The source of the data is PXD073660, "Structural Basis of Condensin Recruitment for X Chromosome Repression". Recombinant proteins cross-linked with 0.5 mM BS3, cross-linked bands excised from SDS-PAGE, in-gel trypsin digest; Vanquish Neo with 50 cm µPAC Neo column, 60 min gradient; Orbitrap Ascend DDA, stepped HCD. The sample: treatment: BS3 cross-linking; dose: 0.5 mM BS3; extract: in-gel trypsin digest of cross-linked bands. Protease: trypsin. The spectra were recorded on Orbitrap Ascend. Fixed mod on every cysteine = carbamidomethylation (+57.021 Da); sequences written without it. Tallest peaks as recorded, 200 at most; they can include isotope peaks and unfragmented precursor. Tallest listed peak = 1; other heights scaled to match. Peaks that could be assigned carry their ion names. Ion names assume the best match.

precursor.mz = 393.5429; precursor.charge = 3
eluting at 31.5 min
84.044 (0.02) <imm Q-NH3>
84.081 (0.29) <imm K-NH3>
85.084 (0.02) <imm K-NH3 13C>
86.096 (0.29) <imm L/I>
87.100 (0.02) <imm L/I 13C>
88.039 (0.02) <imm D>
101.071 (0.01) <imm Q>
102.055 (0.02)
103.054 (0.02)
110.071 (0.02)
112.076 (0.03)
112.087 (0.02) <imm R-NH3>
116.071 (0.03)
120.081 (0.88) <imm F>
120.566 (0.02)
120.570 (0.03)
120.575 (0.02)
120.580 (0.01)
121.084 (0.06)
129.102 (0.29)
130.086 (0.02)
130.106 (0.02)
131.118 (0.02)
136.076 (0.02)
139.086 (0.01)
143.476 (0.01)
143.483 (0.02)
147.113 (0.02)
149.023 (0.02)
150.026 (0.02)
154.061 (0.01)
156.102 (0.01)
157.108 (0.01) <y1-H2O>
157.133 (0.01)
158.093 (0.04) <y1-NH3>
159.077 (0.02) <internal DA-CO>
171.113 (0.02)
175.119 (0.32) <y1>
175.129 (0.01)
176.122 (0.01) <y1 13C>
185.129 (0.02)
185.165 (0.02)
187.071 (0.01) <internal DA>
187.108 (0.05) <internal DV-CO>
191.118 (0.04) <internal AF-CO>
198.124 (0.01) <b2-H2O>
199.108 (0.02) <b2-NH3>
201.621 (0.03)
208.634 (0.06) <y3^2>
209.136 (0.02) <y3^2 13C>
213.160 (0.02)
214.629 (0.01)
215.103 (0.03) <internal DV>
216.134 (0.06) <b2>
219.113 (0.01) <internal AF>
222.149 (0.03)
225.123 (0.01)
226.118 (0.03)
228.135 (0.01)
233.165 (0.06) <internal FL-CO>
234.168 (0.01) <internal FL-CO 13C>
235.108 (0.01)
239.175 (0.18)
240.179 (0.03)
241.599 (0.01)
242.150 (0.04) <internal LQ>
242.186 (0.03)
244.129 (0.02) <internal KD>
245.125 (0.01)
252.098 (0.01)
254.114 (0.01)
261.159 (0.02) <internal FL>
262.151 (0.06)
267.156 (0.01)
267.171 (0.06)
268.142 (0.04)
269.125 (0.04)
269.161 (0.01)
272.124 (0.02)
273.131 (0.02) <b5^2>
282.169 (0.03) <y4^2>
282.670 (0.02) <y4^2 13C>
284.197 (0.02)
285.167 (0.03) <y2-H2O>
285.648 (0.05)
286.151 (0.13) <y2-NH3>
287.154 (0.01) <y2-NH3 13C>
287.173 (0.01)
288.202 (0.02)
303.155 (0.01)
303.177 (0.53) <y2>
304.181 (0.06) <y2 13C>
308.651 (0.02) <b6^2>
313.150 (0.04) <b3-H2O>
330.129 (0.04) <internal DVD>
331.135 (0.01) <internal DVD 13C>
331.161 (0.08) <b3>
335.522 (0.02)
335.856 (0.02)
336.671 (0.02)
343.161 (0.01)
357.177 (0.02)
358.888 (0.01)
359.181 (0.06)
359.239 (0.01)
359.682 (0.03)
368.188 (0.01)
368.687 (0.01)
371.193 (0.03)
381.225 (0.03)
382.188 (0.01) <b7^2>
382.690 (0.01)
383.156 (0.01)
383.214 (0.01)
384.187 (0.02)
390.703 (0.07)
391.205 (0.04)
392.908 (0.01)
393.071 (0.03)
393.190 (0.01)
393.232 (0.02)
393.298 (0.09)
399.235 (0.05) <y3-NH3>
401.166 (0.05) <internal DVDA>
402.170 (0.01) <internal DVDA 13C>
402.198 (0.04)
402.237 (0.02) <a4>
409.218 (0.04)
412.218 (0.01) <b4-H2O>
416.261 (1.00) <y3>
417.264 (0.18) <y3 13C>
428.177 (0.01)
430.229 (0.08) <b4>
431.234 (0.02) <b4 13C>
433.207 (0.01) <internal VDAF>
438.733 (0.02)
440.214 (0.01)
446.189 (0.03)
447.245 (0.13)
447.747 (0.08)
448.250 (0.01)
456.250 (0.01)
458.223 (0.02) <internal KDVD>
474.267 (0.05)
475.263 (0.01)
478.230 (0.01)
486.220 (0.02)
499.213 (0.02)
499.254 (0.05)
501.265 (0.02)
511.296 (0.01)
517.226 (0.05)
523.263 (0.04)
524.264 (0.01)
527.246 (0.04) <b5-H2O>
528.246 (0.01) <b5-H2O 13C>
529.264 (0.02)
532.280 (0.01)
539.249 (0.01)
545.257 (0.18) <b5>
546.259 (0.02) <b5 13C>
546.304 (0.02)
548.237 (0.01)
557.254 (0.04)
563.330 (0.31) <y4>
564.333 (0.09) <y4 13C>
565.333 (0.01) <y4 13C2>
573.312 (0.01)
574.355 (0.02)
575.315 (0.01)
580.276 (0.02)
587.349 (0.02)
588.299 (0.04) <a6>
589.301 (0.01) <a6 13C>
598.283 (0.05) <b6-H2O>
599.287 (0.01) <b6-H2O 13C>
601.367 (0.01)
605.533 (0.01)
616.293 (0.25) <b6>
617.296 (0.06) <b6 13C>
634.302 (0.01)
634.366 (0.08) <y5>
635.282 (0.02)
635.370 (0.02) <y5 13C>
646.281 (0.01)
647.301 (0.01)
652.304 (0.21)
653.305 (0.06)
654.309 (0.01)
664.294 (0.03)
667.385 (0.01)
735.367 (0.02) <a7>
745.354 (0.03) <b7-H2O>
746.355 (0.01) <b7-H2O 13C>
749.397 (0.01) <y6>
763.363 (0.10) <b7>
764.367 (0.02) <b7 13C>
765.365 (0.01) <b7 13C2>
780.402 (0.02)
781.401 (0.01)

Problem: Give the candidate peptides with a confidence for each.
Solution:
1. SKDVDAFLQR (98%)

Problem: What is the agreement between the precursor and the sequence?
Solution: Error in ppm: -1.9 (calculated m/z 393.5437).

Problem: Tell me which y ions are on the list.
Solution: y1, y2, y3, y4, y5 and y6.

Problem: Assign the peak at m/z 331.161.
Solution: Ion: b3. m/z: 331.161. Corresponds to the first 3 residues (SKD), charge 1+.

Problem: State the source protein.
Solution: Condensin complex subunit dpy-26 (dpy-26, G5EGE9), residues 205 to 214.